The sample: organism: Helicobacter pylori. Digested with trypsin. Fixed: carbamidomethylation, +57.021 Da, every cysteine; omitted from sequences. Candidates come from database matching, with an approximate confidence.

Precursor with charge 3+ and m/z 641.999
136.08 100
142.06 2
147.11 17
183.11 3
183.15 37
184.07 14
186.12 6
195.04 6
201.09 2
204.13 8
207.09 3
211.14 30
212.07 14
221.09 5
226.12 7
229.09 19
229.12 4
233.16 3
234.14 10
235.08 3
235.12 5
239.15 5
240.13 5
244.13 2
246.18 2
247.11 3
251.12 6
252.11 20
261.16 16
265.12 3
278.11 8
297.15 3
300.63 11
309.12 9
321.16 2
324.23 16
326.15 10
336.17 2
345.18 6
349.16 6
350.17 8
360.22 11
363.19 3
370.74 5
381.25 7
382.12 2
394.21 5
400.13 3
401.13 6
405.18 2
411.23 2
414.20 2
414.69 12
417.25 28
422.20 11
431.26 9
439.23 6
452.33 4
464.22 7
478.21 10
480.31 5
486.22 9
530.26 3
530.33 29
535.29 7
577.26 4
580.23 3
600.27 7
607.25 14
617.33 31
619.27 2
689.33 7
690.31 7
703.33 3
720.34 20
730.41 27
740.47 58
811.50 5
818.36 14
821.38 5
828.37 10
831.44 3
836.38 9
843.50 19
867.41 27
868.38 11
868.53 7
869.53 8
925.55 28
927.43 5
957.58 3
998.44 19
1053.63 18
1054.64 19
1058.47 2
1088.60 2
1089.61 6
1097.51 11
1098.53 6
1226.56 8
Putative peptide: QKTDYAEYGGAPLLGVNK
Est. probability: 0.99
Molecular formula: C86H134N22O28 | Cleavages seen: 10 of 17 | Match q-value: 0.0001 | Organism: Helicobacter pylori | Measured neutral mass: 1922.975 Da | Order taken from the database: Q1-E7, P12-L13
Fragment assignments:
immonium Y 136.08
y1 147.11
GAP internal 226.12
b2-H2O 239.15
b2-NH3 240.13
y2-NH3 244.13
y2 261.16
YGG internal 278.11
PLL internal 324.23
KTD internal 345.18
y3 360.22
y7++ 370.74
PLLG internal 381.25
y4 417.25
PLLGV internal 480.31
y5 530.33
b5-NH3 619.27
b6-H2O 689.33
b6-NH3 690.31
y7 740.47
y8 811.50
b7-H2O 818.36
b7 836.38
y9 868.53
y10 925.55
y11 1088.60
Probable co-eluting peptide: HNPHNVEVMFLEDESK, 3+, precursor 642.30. Ions: y2 234.14, b2 252.11, y3 363.19, y4 478.21, b4 486.22, b5 600.27, y5 607.25, y6 720.34, y7 867.41, y8 998.44, y10 1226.56